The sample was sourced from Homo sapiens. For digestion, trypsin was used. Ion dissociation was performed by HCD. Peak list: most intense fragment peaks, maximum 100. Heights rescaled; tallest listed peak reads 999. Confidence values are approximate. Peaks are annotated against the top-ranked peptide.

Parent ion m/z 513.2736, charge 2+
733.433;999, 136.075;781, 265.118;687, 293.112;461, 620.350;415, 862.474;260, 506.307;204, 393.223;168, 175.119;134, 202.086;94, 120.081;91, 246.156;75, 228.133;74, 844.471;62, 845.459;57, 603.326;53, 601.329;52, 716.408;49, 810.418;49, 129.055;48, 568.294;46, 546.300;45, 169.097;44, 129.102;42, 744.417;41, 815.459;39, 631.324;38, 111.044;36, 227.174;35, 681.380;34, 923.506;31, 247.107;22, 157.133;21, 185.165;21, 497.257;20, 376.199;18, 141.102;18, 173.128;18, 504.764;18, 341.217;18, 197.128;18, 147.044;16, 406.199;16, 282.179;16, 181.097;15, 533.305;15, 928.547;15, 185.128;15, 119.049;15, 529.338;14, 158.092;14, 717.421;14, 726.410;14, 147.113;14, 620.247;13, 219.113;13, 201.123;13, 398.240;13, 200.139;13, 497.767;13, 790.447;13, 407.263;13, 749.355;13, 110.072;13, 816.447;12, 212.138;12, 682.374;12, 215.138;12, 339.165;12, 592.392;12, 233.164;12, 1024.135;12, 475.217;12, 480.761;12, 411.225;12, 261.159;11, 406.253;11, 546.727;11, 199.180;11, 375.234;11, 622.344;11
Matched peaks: [(175.12, "y1 +R"), (246.16, "y2 +A"), (393.22, "y3 +F"), (506.31, "y4 +L"), (620.35, "y5 +N"), (733.43, "y6 +L"), (862.47, "y7 +Q(deam)"), (293.11, "b2 +YQ(deam)"), (406.20, "b3 +L"), (158.09, "y1-NH3"), (376.20, "y3-NH3"), (603.33, "y5-NH3"), (716.41, "y6-NH3"), (265.12, "a2"), (504.76, "precursor-NH3^2"), (200.14, "int. LN-CO"), (219.11, "int. FA"), (228.13, "int. LN"), (233.16, "int. LF-CO"), (261.16, "int. LF"), (341.22, "int. LNL"), (120.08, "imm F"), (136.08, "imm Y")]
Assignment: YQ(deam)LNLFAR, very high, 99%
PTMs: deamidation on Q2 | Molecular formula: C48H72N12O13